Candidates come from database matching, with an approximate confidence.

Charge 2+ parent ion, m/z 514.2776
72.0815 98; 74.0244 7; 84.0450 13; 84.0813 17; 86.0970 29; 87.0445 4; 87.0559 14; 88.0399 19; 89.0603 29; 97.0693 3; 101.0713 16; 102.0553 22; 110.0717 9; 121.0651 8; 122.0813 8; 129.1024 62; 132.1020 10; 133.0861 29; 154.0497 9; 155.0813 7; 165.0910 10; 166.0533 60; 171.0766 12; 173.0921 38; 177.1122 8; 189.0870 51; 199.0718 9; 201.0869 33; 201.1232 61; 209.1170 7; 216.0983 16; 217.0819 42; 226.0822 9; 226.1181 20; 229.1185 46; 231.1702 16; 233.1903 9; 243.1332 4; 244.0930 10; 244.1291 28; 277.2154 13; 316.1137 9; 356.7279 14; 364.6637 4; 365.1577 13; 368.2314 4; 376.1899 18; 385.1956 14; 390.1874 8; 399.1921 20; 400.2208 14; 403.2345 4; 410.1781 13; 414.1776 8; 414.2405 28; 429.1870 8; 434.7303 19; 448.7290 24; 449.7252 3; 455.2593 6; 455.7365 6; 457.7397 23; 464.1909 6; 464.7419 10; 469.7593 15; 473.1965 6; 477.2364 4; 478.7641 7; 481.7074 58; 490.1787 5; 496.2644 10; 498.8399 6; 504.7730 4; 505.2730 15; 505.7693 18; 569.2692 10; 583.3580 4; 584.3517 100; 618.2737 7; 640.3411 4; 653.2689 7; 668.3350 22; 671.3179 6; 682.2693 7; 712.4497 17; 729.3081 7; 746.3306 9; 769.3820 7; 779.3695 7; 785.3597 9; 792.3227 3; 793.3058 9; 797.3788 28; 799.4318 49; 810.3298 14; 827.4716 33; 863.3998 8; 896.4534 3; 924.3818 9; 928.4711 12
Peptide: VESEKSHVL, 90%
PTMs: none; Formula: C44H74N12O16; Precursor error: +5.9 ppm; Share of listed intensity explained: 32%; Source protein: Diphthine methyltransferase (DPH7, Q9BTV6); Position in protein: 122-130; Species: Homo sapiens; Order taken from the database: S3-E4
Interpreted peaks:
72.08  V immonium
84.05  E-H2O immonium
84.08  K-NH3 immonium
86.10  L/I immonium
102.06  E immonium
110.07  H immonium
132.10  y1
201.12  a2
229.12  b2
231.17  y2
368.23  y3
390.19  b7-H2O(2+)
399.19  b7(2+)
400.22  y7(2+)
448.73  b8(2+)
455.26  y4
455.74  y8-H2O(2+)
464.74  y8(2+)
505.27  precursor-H2O(2+)
505.77  precursor-NH3(2+)
583.36  y5
769.38  a7
779.37  b7-H2O
797.38  b7
799.43  y7
896.45  b8
928.47  y8

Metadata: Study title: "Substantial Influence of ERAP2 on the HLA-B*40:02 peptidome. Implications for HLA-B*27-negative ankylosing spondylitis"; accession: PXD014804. The sample material stems from Homo sapiens. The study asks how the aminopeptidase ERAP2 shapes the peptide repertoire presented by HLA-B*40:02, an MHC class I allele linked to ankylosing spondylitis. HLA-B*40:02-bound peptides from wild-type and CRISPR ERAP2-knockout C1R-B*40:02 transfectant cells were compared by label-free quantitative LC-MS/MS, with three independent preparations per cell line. The sample: strain: HMy2.C1R transfected with HLA-B*40:02; material: B lymphoblastoid cells; extract: HLA class I-bound peptides (W6/32 immunoaffinity, acid elution). Protease digestion: not performed. Recorded with HCD fragmentation (instrument: Q Exactive).